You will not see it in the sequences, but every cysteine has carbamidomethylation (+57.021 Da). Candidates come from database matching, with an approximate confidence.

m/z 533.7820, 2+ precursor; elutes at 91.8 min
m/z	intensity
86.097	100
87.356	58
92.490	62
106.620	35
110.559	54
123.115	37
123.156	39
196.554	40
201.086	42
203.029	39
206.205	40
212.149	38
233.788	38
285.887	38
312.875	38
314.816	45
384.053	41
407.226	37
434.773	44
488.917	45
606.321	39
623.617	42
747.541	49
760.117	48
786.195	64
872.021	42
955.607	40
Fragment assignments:
- 86.097: imm. L/I
- 201.086: b2
- 606.321: y6
Call: EAFLPFSAGK - 0.60 / something else - 0.40
Observed mass: 1065.549 Da

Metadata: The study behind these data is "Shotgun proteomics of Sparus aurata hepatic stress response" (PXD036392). Species: Sparus aurata. The protease here was trypsin. Spectrometer: Q Exactive.